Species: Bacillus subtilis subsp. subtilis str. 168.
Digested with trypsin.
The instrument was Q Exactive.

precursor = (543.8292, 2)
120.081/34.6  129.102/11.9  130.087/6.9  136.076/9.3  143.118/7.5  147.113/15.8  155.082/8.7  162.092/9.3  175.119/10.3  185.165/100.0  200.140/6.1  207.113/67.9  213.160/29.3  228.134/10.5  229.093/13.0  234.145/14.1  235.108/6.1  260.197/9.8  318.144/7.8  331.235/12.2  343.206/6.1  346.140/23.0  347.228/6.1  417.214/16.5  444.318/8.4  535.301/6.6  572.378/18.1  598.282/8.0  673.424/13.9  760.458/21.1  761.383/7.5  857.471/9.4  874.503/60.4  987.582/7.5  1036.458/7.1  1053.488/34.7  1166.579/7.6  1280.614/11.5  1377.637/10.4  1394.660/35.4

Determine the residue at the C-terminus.
Lysine, i.e. K.

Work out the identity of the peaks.
| m/z | ion |
|---|---|
| 129.102 | y1-H2O |
| 130.087 | y1-NH3 |
| 147.113 | y1 |
| 185.165 | a2 |
| 200.140 | int LN-CO |
| 213.160 | b2 |
| 228.134 | int LN |
| 260.197 | y2 |
| 331.235 | y3 |
| 444.318 | y4 |
| 572.378 | y6 |
| 673.424 | y7 |
| 760.458 | y8 |
| 857.471 | y9-NH3 |
| 874.503 | y9 |
| 987.582 | y10 |

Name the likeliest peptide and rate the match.
* VLNSTGALALK (very strong, 99%)

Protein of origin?
Dihydrolipoyl dehydrogenase (pdhD, P21880), residues 163 to 173.

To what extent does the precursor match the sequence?
By calculation the m/z is 543.8295, which means an error of -0.6 ppm.